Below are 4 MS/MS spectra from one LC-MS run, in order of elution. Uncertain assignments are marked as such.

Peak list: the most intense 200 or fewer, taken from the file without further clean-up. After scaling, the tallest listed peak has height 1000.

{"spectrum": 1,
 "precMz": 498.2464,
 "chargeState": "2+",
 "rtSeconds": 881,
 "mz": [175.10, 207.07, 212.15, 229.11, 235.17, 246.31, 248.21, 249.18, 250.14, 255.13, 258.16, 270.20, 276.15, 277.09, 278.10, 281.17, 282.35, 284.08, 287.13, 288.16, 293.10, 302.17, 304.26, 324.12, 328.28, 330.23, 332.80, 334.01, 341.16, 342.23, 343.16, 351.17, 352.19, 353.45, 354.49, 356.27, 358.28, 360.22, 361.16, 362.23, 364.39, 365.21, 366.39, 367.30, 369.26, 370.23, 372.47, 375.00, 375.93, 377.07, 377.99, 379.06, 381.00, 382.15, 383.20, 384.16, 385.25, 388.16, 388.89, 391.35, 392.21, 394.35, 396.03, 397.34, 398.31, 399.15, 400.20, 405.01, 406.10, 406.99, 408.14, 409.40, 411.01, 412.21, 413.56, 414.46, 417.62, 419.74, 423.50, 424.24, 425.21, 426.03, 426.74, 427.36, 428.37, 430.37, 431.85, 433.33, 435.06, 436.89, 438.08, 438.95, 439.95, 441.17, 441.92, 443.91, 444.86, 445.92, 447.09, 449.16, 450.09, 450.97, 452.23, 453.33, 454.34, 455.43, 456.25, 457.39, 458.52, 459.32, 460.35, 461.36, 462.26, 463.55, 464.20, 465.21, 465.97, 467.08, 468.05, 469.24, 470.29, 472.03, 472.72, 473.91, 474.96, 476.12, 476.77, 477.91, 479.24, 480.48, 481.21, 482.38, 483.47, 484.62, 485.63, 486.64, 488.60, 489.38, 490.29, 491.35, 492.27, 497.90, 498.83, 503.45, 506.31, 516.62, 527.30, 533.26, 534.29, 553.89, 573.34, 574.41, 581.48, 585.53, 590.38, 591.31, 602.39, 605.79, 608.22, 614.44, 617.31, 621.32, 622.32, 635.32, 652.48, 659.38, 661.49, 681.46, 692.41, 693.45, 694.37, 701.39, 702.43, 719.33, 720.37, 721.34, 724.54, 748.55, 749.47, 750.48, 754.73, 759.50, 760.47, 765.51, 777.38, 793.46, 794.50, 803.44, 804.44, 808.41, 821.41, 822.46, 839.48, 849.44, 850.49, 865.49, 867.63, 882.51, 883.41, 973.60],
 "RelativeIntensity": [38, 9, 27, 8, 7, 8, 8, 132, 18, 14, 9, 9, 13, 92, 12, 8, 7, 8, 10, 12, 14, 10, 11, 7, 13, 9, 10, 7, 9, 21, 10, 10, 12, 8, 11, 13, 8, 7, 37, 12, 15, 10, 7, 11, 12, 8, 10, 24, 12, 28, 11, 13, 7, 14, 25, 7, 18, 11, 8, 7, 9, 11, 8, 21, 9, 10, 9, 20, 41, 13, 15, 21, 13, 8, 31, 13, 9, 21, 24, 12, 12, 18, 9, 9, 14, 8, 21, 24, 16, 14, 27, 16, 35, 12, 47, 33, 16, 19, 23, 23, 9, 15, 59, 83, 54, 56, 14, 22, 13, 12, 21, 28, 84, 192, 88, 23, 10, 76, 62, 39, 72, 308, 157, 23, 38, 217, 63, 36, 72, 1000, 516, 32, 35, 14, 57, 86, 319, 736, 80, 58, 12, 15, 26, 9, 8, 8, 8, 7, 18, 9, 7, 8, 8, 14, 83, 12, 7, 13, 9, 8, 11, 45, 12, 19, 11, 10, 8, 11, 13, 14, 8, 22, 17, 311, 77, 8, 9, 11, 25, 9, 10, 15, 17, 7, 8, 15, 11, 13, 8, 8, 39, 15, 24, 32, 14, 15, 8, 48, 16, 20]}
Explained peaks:
| m/z | ion |
|---|---|
| 175.10 | y1 |
| 249.18 | a2 |
| 277.09 | b2 |
| 361.16 | y3 |
| 362.23 | y3 M+1 |
| 406.10 | b3 |
| 406.99 | b3 M+1 |
| 462.26 | y4 |
| 489.38 | precursor-H2O++ |
| 590.38 | y5 |
| 591.31 | y5 M+1 |
| 701.39 | y6-H2O |
| 719.33 | y6 |
| 720.37 | y6 M+1 |
| 821.41 | b7 |
| 822.46 | b7 M+1 |
| 882.51 | y7 |
| 883.41 | y7 M+1 |
Likeliest peptide: IYEQTGER
How sure: 0.60
Close rivals: nothing close

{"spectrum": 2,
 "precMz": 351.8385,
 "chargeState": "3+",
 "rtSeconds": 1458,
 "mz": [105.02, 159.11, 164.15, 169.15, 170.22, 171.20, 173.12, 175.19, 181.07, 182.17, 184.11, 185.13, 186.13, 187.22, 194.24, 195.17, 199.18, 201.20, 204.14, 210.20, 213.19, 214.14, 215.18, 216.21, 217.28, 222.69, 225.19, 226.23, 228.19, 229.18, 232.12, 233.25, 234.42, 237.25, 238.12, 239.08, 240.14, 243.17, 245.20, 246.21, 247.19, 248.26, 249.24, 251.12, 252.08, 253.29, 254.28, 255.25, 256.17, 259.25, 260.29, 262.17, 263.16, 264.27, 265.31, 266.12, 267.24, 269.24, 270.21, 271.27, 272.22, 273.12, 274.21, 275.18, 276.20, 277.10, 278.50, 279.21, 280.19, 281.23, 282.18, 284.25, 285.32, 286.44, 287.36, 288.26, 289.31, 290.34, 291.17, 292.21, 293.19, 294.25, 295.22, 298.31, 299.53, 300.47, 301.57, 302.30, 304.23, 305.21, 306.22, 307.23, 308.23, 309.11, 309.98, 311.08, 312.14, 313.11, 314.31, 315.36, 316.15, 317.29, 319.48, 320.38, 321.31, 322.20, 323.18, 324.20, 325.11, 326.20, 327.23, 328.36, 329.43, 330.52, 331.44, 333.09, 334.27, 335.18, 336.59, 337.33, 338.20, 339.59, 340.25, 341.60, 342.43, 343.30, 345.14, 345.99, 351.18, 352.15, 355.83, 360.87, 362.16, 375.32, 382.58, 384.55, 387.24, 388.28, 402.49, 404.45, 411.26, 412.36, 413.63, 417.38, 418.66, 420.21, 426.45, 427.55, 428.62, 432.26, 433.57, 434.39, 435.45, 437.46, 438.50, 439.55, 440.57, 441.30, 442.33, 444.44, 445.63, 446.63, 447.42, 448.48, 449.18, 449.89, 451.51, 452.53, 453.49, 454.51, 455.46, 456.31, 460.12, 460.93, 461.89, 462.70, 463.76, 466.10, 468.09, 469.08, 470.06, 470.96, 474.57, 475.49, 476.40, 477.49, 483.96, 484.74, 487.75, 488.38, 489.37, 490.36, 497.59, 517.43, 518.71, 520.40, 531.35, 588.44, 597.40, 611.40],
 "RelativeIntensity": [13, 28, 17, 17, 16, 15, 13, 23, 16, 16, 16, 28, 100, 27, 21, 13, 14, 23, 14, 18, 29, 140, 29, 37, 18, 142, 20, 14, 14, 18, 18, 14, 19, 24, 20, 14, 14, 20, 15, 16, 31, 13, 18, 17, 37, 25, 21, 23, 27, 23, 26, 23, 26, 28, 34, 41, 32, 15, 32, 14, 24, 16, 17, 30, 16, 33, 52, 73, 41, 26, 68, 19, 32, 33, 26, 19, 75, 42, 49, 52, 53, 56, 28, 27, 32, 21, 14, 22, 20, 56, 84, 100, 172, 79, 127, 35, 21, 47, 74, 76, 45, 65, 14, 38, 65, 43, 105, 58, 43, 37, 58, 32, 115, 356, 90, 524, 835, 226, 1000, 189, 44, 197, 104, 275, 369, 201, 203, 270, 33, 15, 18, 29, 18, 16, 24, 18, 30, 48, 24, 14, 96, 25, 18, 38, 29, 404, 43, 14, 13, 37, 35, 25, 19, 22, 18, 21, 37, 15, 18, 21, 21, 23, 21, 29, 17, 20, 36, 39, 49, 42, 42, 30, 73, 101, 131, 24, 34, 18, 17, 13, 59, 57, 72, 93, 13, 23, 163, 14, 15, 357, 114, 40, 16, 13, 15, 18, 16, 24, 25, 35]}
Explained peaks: no ion series assigned
Likeliest peptide: unknown

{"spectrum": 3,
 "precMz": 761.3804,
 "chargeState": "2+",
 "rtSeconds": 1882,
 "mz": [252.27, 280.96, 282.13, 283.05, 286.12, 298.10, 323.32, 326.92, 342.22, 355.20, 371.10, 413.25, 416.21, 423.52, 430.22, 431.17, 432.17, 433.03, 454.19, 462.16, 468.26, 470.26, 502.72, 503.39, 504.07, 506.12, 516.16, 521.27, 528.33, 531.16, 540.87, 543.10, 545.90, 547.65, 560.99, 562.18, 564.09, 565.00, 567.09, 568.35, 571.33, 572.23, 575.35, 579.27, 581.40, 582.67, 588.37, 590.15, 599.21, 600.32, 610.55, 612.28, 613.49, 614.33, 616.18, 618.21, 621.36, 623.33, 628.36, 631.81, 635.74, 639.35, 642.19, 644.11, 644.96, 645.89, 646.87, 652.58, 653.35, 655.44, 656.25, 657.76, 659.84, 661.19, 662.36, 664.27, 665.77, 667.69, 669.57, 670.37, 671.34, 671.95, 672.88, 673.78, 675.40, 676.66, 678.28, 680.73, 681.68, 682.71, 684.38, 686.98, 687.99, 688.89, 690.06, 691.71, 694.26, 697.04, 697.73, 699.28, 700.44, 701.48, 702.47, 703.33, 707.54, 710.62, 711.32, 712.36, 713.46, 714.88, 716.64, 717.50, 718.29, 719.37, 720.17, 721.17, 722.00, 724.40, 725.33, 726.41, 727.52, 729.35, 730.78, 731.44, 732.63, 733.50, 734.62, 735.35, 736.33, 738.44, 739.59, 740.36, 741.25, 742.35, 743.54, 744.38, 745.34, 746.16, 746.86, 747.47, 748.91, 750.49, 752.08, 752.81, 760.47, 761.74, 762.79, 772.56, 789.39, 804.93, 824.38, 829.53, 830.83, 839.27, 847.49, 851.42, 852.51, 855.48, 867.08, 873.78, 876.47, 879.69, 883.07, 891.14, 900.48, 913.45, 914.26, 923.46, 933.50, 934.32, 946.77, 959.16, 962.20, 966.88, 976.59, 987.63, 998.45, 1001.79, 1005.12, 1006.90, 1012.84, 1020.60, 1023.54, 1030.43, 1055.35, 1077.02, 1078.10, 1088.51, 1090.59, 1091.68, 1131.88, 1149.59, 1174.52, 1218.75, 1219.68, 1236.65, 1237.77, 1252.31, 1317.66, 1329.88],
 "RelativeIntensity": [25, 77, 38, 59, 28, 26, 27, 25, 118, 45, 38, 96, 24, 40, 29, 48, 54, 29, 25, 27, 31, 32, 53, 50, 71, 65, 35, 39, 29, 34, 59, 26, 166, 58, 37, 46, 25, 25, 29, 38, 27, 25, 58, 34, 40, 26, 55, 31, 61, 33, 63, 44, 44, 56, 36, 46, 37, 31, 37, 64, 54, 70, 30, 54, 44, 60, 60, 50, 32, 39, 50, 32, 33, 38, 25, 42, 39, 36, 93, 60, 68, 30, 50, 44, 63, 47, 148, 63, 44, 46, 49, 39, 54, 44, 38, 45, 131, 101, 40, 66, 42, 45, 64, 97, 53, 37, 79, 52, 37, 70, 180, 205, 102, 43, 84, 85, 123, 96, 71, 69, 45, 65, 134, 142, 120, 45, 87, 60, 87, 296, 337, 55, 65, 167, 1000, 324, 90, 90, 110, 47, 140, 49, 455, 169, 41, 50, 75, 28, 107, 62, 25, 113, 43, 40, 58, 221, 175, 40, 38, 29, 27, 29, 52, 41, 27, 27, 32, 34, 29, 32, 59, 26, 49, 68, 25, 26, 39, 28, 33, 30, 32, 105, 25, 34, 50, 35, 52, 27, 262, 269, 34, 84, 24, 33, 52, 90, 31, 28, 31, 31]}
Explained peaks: no ion series assigned
Likeliest peptide: none found

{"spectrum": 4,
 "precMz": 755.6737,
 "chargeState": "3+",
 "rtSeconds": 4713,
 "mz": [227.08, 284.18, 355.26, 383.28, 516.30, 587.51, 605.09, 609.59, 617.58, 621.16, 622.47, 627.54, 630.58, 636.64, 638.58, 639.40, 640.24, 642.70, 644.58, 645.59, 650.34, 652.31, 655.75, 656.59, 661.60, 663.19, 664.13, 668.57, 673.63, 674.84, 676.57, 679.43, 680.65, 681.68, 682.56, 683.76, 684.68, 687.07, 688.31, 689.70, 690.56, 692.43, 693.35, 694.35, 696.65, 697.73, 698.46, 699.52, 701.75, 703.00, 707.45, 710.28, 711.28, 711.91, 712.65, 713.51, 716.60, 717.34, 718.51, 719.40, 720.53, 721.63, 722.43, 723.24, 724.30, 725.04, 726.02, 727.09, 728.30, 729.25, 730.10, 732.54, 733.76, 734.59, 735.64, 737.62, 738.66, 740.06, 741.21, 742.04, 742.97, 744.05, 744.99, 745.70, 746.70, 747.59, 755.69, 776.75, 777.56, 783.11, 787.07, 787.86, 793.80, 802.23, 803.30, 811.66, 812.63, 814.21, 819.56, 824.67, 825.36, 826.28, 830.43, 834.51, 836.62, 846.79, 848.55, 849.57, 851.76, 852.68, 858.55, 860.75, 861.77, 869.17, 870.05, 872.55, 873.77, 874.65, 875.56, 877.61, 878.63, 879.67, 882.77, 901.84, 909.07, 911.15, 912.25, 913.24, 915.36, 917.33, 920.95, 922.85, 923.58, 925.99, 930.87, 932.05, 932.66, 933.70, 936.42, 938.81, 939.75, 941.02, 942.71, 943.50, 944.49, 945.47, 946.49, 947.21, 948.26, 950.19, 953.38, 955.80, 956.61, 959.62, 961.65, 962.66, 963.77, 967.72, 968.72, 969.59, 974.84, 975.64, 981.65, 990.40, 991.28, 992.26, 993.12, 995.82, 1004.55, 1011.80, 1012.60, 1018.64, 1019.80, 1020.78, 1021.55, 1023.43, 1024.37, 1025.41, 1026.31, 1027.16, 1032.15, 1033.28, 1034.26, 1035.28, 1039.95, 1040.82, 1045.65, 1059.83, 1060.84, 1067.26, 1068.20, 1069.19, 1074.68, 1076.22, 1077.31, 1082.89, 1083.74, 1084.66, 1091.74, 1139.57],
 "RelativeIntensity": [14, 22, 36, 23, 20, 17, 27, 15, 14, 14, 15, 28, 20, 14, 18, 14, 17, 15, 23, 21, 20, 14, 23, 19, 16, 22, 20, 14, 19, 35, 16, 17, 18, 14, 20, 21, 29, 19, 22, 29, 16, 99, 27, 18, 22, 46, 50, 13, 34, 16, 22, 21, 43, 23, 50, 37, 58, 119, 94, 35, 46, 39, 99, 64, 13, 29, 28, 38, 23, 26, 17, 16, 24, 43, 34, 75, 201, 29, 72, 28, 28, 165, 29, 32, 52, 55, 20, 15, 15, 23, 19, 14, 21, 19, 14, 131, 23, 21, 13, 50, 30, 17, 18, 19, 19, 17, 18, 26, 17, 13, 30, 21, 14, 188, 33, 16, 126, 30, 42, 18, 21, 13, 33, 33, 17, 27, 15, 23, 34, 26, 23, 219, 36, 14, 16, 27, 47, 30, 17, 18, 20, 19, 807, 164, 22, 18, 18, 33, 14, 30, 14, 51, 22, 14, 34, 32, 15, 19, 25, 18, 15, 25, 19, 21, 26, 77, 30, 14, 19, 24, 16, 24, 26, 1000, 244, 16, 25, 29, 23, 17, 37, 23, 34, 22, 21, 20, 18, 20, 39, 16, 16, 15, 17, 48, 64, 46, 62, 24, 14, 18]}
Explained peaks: no ion series assigned
Likeliest peptide: none found

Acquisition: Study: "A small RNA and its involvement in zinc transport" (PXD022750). The material is from Haloferax volcanii. The study characterises the small RNA s479 of the halophilic archaeon Haloferax volcanii by comparing a s479 deletion strain with the wild type. Triplicate cultures of each strain were split into cytosolic and membrane fractions, and each fraction was analysed by label-free GeLC-MS/MS to find proteins under s479 control. The sample: strain: H66; genotype: wild type; material: cells; extract: cytosolic fraction; medium: Hv-Ca medium with uracil; time: exponential phase (OD650 0.6-0.74). The peptides result from digestion with trypsin. The instrument was LTQ Orbitrap Velos, and the fragmentation method was CID. Expect fragment mass errors of up to 0.5 m/z.